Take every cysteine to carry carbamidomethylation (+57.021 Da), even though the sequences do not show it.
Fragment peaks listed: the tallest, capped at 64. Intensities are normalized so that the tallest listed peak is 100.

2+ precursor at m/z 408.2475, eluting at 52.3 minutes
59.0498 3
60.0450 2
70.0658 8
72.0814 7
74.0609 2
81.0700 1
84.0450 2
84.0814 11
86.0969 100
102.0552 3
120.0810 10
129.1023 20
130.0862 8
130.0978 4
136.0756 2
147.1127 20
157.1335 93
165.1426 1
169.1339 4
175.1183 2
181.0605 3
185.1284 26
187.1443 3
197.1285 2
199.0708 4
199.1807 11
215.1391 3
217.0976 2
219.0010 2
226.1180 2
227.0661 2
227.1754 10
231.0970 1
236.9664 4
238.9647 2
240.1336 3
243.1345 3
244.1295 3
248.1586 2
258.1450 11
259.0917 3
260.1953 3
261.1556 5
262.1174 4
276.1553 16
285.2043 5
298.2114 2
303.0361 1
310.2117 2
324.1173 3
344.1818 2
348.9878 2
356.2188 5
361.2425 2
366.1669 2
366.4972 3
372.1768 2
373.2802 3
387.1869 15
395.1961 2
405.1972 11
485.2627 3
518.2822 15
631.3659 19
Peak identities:
84.0450  immonium E-H2O
84.0814  immonium K-NH3
86.0969  immonium L/I
102.0552  immonium E
129.1023  y1-H2O
130.0862  y1-NH3
147.1127  y1
157.1335  a2
185.1284  b2
199.1807  int(IL-CO)
215.1391  int(LE-CO)
227.1754  int(IL)
231.0970  int(EE-CO)
243.1345  int(LE)
258.1450  y2-H2O
259.0917  int(EE)
276.1553  y2
298.2114  b3
356.2188  int(LLE)
372.1768  int(LEE)
387.1869  y3-H2O
405.1972  y3
485.2627  int(LLEE)
518.2822  y4
631.3659  y5
Best hit: AILLEEK [0.99]
Modified residues: none; Formula: C37H66N8O12; Bond coverage: 5 of 6; Protein: Phosphoenolpyruvate-protein phosphotransferase (BATR1942_04720, A0ABM5LVL8); Residues: 404-410; Taxon: Bacillus atrophaeus; Precursor neutral mass: 814.480 Da; Order taken from the database: A1-I2

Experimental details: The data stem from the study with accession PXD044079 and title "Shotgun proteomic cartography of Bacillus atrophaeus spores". The sample was prepared from Bacillus atrophaeus ATCC 9372. Protein cleavage by trypsin. Measured on Q Exactive HF.